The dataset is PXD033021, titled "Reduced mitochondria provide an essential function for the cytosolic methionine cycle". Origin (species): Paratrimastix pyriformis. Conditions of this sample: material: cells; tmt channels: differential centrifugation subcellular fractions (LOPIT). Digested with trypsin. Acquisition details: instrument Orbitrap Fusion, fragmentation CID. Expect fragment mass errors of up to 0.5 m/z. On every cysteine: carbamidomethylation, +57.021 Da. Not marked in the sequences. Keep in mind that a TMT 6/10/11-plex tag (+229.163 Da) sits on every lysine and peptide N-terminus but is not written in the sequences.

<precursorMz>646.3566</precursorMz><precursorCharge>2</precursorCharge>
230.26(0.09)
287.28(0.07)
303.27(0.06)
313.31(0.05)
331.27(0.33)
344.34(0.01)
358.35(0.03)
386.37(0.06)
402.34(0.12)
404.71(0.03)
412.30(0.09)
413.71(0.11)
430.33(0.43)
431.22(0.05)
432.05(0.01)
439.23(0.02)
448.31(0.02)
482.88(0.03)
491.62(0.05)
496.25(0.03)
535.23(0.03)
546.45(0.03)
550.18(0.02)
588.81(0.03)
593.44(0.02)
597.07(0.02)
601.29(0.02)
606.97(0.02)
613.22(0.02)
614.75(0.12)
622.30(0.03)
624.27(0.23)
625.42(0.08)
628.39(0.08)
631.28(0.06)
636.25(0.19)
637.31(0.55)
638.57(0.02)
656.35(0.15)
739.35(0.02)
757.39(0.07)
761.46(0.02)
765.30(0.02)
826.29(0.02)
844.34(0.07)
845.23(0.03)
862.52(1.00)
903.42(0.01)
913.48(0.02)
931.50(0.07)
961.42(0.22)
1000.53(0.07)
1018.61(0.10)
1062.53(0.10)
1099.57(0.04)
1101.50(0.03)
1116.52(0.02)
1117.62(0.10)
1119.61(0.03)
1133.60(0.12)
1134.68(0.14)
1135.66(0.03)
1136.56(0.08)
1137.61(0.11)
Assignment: TVPETSSSVR, probability 0.99
Mods: only the fixed ones
Molecular formula: C51[13C]4H95N14[15N]O20
Precursor mass error: +0.3 ppm
Bonds covered: 9 of 9
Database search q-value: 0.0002
Protein: Class I SAM-dependent methyltransferase (PAPYR_8574, A0ABQ8UD19)
Location: 202-211
Species: Paratrimastix pyriformis
Fragment assignments:
230.26(0.09) [?]
287.28(0.07) [?]
303.27(0.06) [a1]
313.31(0.05) [?]
331.27(0.33) [b1]
344.34(0.01) [?]
358.35(0.03) [?]
386.37(0.06) [?]
402.34(0.12) [a2]
404.71(0.03) [?]
412.30(0.09) [b2-H2O]
413.71(0.11) [?]
430.33(0.43) [b2]
431.22(0.05) [?]
432.05(0.01) [?]
439.23(0.02) [?]
448.31(0.02) [y4]
482.88(0.03) [?]
491.62(0.05) [?]
496.25(0.03) [?]
535.23(0.03) [y5]
546.45(0.03) [?]
550.18(0.02) [?]
588.81(0.03) [?]
593.44(0.02) [?]
597.07(0.02) [?]
601.29(0.02) [?]
606.97(0.02) [?]
613.22(0.02) [?]
614.75(0.12) [?]
622.30(0.03) [?]
624.27(0.23) [?]
625.42(0.08) [?]
628.39(0.08) [a4]
631.28(0.06) [?]
636.25(0.19) [y6]
637.31(0.55) [precursor-H2O²⁺]
638.57(0.02) [?]
656.35(0.15) [b4]
739.35(0.02) [?]
757.39(0.07) [b5]
761.46(0.02) [?]
765.30(0.02) [y7]
826.29(0.02) [?]
844.34(0.07) [?]
845.23(0.03) [?]
862.52(1.00) [y8]
903.42(0.01) [?]
913.48(0.02) [b7-H2O]
931.50(0.07) [b7]
961.42(0.22) [y9]
1000.53(0.07) [b8-H2O]
1018.61(0.10) [b8]
1062.53(0.10) [?]
1099.57(0.04) [b9-H2O]
1101.50(0.03) [?]
1116.52(0.02) [?]
1117.62(0.10) [b9]
1119.61(0.03) [?]
1133.60(0.12) [?]
1134.68(0.14) [?]
1135.66(0.03) [?]
1136.56(0.08) [?]
1137.61(0.11) [?]